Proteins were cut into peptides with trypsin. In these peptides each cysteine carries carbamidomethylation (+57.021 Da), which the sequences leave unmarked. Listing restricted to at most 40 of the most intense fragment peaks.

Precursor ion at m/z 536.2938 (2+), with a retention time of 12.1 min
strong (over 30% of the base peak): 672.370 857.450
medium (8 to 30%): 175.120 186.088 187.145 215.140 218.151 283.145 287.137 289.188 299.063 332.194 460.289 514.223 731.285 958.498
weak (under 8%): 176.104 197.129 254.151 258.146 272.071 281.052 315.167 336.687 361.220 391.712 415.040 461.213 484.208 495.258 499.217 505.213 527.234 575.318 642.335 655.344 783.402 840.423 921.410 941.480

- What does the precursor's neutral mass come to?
  In daltons, 1070.573, from (m/z − 1.00728) × 2.

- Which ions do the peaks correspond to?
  {"175.120": "y1", "186.088": "int. GQ", "187.145": "a2", "197.129": "b2-H2O", "215.140": "b2", "254.151": "b3-H2O", "287.137": "int. TGQ", "336.687": "y6 2+", "361.220": "y3", "391.712": "y7-H2O 2+", "460.289": "y4", "575.318": "y5", "655.344": "y6-NH3", "672.370": "y6", "783.402": "y7-NH3", "840.423": "y8-NH3", "857.450": "y8", "941.480": "y9-NH3", "958.498": "y9"}

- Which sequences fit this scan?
  1) ITGQPDVSVR (prob. 99%)

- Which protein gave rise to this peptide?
  Angiotensin-converting enzyme (LOC101676879, A0A8U0SU84, Mustela putorius), residues 598 to 607; it is shared, with other genes numbering 1.

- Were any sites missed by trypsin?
  The peptide contains none.

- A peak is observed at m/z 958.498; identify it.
  The ion y9 gives the peak at m/z 958.498; it corresponds to the last 9 residues (TGQPDVSVR), charge 1+.

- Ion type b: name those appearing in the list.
  b2.